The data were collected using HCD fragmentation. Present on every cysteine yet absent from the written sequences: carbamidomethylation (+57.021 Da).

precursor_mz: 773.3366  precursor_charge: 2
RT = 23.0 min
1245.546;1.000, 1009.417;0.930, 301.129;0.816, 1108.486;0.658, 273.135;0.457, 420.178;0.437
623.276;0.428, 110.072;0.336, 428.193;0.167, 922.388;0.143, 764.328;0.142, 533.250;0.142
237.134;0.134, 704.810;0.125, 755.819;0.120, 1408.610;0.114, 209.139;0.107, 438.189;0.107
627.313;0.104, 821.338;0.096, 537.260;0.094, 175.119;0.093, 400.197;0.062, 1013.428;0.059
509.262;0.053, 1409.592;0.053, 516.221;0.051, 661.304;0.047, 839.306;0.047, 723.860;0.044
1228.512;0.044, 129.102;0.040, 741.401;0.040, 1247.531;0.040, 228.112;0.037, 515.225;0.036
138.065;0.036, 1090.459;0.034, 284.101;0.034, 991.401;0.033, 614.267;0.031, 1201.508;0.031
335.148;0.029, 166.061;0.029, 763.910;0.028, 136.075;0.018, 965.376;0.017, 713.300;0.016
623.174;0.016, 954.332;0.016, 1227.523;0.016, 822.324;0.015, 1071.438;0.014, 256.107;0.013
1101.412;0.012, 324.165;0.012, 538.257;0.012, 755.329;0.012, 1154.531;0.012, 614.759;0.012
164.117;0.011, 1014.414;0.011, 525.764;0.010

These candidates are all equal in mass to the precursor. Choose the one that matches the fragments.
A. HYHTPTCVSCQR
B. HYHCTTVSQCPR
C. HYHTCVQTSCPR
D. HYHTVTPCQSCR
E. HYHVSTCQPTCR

Option: E; peptide: HYHVSTCQPTCR.

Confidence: 99%
Peak assignments: imm H (110.072), imm Y (136.075), y1 (175.119), internal HV-CO (209.139), internal HV (237.134), a2 (273.135), b2 (301.129), internal HVS (324.165), y2 (335.148), internal YHV (400.197), b3-H2O (420.178), b3 (438.189), a4 (509.262), y4-NH3 (516.221), y4 (533.250), b4 (537.260), y10-H2O 2+ (614.267), y10-NH3 2+ (614.759), y10 2+ (623.276), y5 (661.304), y11 2+ (704.810), precursor-H2O 2+ (764.328), y6 (821.338), y7 (922.388), y8-H2O (991.401), y8 (1009.417), b8 (1013.428), y9 (1108.486), y10-NH3 (1228.512), y10 (1245.546), y11 (1408.610)